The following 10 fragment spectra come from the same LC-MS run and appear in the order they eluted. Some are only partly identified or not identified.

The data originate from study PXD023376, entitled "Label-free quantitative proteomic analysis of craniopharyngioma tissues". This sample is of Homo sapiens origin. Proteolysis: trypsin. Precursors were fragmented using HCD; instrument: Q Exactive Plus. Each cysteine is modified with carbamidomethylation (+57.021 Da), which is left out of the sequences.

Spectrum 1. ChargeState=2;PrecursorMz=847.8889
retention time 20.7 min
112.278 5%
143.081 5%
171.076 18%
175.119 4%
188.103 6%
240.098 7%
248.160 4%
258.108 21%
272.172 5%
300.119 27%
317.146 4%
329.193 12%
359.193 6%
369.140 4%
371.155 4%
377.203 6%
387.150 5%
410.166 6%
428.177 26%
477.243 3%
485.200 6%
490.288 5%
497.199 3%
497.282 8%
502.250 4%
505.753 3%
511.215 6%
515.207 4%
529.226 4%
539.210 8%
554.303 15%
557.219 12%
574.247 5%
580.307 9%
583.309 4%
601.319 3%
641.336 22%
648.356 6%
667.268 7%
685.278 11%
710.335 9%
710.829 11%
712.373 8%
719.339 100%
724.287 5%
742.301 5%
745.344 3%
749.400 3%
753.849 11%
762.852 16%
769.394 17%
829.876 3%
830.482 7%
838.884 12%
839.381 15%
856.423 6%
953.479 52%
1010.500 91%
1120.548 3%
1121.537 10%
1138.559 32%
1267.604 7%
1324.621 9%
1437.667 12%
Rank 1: GEPGSPGENGAPGQMGPR
Certainty: 0.45
Labelled peaks: [(175.119, "y1"), (272.172, "y2"), (329.193, "y3"), (410.166, "b5-H2O"), (428.177, "b5")]

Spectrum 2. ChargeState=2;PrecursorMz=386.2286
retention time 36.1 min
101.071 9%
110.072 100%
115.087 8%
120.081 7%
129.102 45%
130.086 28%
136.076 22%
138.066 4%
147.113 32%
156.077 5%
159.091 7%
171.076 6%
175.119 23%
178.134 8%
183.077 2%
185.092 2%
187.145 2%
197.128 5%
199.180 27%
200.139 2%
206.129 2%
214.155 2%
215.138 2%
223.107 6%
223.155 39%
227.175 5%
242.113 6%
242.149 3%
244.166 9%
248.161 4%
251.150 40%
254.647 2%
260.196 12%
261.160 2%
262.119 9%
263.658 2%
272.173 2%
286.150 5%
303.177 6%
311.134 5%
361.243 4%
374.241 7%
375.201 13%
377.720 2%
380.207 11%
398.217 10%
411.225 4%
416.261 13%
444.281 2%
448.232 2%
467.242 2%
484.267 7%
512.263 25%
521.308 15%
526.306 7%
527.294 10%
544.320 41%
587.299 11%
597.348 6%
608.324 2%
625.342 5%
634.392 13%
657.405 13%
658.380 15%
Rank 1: GPRSNLK
Certainty: 0.30
Other candidates: GAP[Oxidation]RNLK, probability 0.05
The evidence is split between these peptides.
Labelled peaks for the leading candidate: [(129.102, "y1-H2O"), (130.086, "y1-NH3"), (147.113, "y1"), (260.196, "y2"), (374.241, "y3"), (377.720, "precursor-NH3++"), (380.207, "b4-H2O"), (398.217, "b4"), (484.267, "a5"), (512.263, "b5"), (597.348, "a6"), (608.324, "b6-NH3"), (625.342, "b6")]

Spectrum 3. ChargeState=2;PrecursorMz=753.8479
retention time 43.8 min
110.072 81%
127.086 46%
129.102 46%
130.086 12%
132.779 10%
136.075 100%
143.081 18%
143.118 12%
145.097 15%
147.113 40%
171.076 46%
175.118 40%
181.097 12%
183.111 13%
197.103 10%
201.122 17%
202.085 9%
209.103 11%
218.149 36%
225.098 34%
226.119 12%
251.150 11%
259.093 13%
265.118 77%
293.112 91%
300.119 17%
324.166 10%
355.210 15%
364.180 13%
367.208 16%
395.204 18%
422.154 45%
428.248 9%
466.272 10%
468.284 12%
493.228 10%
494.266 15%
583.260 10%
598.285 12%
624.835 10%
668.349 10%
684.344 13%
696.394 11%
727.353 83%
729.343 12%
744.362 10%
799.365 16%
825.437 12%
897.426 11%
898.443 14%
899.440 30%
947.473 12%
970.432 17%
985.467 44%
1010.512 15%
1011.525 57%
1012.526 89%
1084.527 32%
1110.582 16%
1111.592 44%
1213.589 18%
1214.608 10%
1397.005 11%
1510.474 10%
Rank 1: YEEVCEEVLHAK as its M+1 isotope
Certainty: 0.99
Formula: C65H100N16O23S; Source protein: Uveal autoantigen with coiled-coil domains and ankyrin repeats (UACA, Q9BZF9); Position in protein: 1254-1265; Order not shown by the fragments: Y1-E2, E7-V8
Labelled peaks: [(110.072, "H immonium"), (129.102, "y1-H2O"), (130.086, "y1-NH3"), (136.075, "Y immonium"), (147.113, "y1"), (201.122, "y2-NH3"), (209.103, "int(HA)"), (218.149, "y2"), (251.150, "int(LH)"), (259.093, "int(EE)"), (265.118, "a2"), (293.112, "b2"), (355.210, "y3"), (422.154, "b3"), (468.284, "y4"), (598.285, "y10-H2O++"), (696.394, "y6"), (825.437, "y7"), (985.467, "y8"), (1084.527, "y9"), (1213.589, "y10")]

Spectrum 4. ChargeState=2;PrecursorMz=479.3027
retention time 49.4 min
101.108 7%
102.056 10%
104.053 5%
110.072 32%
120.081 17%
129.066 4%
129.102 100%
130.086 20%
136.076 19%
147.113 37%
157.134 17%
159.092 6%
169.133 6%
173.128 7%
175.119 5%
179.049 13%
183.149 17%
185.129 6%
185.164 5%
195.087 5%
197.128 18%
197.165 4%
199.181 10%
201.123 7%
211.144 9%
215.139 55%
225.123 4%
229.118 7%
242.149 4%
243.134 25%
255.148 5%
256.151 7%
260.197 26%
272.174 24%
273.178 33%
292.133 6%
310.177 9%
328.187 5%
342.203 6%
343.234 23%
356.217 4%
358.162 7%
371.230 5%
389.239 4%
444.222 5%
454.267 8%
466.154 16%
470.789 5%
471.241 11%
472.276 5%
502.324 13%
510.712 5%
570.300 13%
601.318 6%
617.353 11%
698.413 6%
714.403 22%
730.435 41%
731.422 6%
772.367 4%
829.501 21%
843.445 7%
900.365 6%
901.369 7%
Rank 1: KVLDLELK
Certainty: 0.99
Formula: C44H80N10O13; Source protein: Annexin A1 (ANXA1, P04083); Position in protein: 250-257; Order not shown by the fragments: none
Labelled peaks: [(101.108, "a1"), (102.056, "E immonium"), (129.102, "y1-H2O"), (130.086, "y1-NH3"), (147.113, "y1"), (211.144, "b2-NH3"), (260.197, "y2"), (328.187, "int(VLD)"), (342.203, "int(LDL)"), (356.217, "int(LEL)"), (358.162, "int(DLE)"), (371.230, "y3-H2O"), (389.239, "y3"), (470.789, "precursor-NH3++"), (471.241, "int(LDLE)"), (502.324, "y4"), (617.353, "y5"), (698.413, "b6"), (730.435, "y6"), (829.501, "y7")]

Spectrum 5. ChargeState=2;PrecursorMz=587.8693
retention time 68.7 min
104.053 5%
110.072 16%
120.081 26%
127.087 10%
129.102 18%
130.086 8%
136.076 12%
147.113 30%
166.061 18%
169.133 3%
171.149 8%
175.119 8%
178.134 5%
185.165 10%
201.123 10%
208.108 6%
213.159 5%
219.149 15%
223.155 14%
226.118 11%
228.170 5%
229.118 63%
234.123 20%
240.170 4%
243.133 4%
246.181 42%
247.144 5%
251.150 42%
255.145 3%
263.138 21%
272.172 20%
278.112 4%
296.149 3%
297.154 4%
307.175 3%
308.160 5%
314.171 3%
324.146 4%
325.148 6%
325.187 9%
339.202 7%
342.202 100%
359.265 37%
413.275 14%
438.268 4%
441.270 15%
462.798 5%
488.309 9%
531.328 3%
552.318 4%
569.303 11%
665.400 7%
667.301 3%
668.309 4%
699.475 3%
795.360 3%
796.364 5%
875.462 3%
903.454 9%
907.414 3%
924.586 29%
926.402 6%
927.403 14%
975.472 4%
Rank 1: LHPQIVNLLK
Certainty: 0.60
Labelled peaks: [(110.072, "H immonium"), (129.102, "y1-H2O"), (130.086, "y1-NH3"), (147.113, "y1"), (223.155, "a2"), (251.150, "b2"), (462.798, "y8++"), (531.328, "y9++"), (699.475, "y6"), (924.586, "y8")]

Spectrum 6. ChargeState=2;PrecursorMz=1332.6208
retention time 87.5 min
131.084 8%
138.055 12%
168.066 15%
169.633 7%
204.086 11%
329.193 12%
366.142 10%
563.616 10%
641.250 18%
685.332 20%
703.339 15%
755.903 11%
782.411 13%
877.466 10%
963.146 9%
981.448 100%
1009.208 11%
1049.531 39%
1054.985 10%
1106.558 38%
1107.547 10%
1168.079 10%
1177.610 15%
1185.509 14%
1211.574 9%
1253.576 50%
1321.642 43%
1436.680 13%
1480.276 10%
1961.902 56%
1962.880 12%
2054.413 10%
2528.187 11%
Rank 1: GTP[Oxidation]GIGGFP[Oxidation]GPSGNDGSAGPP[Oxidation]GPP[Oxidation]GSVGPR
Certainty: 0.30
Labelled peaks: [(131.084, "a2"), (329.193, "y3"), (685.332, "b8-H2O"), (703.339, "b8"), (782.411, "y8"), (981.448, "y22++"), (1049.531, "y11"), (1054.985, "y23++"), (1106.558, "y12"), (1177.610, "y13"), (1253.576, "y28++"), (1321.642, "y15"), (1436.680, "y16"), (1961.902, "y22"), (1962.880, "b23-NH3")]

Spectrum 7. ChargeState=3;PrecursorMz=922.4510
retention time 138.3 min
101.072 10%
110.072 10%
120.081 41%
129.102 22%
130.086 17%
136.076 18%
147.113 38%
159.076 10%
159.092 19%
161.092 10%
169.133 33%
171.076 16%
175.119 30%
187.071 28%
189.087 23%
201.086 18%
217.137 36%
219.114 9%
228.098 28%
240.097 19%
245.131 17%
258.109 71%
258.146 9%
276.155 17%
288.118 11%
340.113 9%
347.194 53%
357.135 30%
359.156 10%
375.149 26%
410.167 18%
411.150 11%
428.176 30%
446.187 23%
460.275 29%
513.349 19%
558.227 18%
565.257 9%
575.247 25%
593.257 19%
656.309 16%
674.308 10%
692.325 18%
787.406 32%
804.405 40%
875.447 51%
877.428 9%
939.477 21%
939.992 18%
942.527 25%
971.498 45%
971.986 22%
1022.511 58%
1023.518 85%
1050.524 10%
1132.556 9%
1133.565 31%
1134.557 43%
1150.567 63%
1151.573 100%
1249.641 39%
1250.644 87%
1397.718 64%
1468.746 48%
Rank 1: LMEQYGTPNN[Deamidated]IDIWM[Oxidation]GGVSEPLKR
Certainty: 0.45
Other candidates: LMEQYGTPN[Deamidated]NIDIWM[Oxidation]GGVSEPLKR, probability 0.25; LMEQYGTPNNIDIWM[Oxidation]GGVSEPLKR as its M+1 isotope, probability 0.10
Labelled peaks for the leading candidate: [(101.072, "Q immonium"), (136.076, "Y immonium"), (159.092, "W immonium"), (175.119, "y1"), (217.137, "a2"), (245.131, "b2"), (513.349, "y4"), (939.992, "y17-CH4SO++"), (942.527, "y9"), (971.986, "y17++"), (1022.511, "y18++"), (1132.556, "y20++")]

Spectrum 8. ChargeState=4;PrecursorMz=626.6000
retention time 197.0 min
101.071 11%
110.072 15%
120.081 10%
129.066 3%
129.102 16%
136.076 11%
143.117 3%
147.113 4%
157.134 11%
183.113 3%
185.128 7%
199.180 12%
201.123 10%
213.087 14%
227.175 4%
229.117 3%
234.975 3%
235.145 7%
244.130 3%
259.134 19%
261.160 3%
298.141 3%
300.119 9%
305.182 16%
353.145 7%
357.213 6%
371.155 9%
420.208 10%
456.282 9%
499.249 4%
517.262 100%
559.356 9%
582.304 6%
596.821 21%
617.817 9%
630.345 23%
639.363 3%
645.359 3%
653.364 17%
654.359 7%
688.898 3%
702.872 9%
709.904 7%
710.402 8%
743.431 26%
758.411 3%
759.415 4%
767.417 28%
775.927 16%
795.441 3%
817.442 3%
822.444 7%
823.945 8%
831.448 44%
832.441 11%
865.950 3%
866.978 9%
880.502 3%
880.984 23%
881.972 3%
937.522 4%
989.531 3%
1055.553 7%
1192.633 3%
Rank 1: KDIVTNN[Deamidated]GVIHLIDQVLIPDSAK
Certainty: 0.80
Other candidates: KDIVTN[Deamidated]NGVIHLIDQVLIPDSAK, probability 0.15
Localization is not certain.
Source protein: Periostin (POSTN, Q15063); Position in protein: 349-371
Labelled peaks for the leading candidate: [(101.071, "Q immonium"), (110.072, "H immonium"), (129.102, "y1-H2O"), (147.113, "y1"), (199.180, "int(LI-CO)"), (201.123, "y2-NH3"), (213.087, "int(PD)"), (227.175, "int(LI)"), (229.117, "int(DI)"), (244.130, "b2"), (259.134, "y5++"), (300.119, "int(PDS)"), (305.182, "y3"), (357.213, "b3"), (371.155, "int(PDSA)"), (420.208, "y4"), (456.282, "b4"), (499.249, "y5-H2O"), (517.262, "y5"), (596.821, "b11++"), (630.345, "y6"), (653.364, "b12++"), (709.904, "b13++"), (710.402, "b13++ 13C"), (743.431, "y7"), (758.411, "b14-H2O++"), (767.417, "b14++"), (822.444, "b15-H2O++"), (831.448, "b15++"), (880.984, "b16++"), (937.522, "b17++"), (1192.633, "b11")]

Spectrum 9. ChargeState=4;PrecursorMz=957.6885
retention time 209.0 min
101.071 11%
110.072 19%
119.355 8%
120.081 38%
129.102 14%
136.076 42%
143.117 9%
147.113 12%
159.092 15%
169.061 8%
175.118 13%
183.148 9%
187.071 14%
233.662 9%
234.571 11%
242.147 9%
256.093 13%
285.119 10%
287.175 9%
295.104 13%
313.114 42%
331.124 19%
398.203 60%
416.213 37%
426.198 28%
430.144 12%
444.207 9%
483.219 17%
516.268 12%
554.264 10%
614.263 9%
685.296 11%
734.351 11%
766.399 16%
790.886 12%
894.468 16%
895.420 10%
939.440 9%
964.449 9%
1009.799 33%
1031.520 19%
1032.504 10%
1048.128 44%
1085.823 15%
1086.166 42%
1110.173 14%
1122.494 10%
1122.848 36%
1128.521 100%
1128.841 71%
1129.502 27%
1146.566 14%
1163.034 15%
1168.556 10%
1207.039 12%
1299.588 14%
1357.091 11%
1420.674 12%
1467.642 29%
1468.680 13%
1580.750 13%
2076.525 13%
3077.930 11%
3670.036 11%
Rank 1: EGSGIGAIDSNLDWSHNFTNMLGYTDHQFTELTR as its M+1 isotope
Certainty: 0.55
Other candidates: EGSGIGAIDSN[Deamidated]LDWSHNFTNMLGYTDHQFTELTR, probability 0.30
A deamidated peptide is hard to tell from a heavier isotope of the unmodified one.
Source protein: Citrate synthase, mitochondrial (CS, O75390); Position in protein: 223-256
Labelled peaks for the leading candidate: [(101.071, "Q immonium"), (110.072, "H immonium"), (120.081, "F immonium"), (136.076, "Y immonium"), (159.092, "W immonium"), (169.061, "b2-H2O"), (175.118, "y1"), (187.071, "b2"), (242.147, "int(IGA)"), (256.093, "b3-H2O"), (313.114, "b4-H2O"), (331.124, "b4"), (416.213, "a5"), (426.198, "b5-H2O"), (444.207, "b5"), (483.219, "b6-H2O"), (516.268, "y8++"), (554.264, "b7-H2O"), (734.351, "y12++"), (766.399, "y6"), (790.886, "y13++"), (894.468, "y7"), (1009.799, "y25+++"), (1031.520, "y8"), (1048.128, "y26+++"), (1085.823, "y27+++"), (1086.166, "y27+++ 13C"), (1128.521, "y29+++"), (1146.566, "y9"), (1163.034, "y19++"), (1299.588, "y21++"), (1357.091, "y22++"), (1580.750, "y13")]

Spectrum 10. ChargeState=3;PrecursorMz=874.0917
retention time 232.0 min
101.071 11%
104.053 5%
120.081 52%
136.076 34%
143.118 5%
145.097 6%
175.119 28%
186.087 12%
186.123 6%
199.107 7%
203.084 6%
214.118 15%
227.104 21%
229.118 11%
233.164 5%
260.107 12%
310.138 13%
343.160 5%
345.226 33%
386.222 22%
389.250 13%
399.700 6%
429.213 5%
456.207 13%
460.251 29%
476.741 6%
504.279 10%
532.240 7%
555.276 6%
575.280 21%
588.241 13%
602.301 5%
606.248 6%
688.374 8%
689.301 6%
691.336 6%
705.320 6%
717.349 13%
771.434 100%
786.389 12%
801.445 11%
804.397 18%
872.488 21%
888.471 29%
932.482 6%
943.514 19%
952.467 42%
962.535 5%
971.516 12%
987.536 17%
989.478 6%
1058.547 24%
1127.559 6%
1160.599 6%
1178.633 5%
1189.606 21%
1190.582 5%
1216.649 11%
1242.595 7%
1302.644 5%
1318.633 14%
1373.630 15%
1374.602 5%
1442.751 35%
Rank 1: EFSNQVVGQVN[Deamidated]VEMDATPGIDLTR
Certainty: 0.75
Other candidates: EFSNQVVGQVNVEMDATPGIDLTR as its M+1 isotope, probability 0.15
A deamidated peptide is hard to tell from a heavier isotope of the unmodified one.
Source protein: Keratin, type I cytoskeletal 13 (KRT13, P13646); Position in protein: 249-272
Labelled peaks for the leading candidate: [(101.071, "Q immonium"), (104.053, "M immonium"), (120.081, "F immonium"), (175.119, "y1"), (186.087, "int(GQ)"), (186.123, "y3-H2O++"), (199.107, "int(TP)"), (229.118, "int(VE)"), (343.160, "int(QVN[Deamidated])"), (386.222, "y7++"), (389.250, "y3"), (504.279, "y4"), (588.241, "b5-H2O"), (606.248, "b5"), (705.320, "b6"), (771.434, "y7"), (786.389, "b7-H2O"), (804.397, "b7"), (872.488, "y8"), (943.514, "y9"), (989.478, "b9"), (1058.547, "y10"), (1189.606, "y11"), (1302.644, "b12"), (1318.633, "y12")]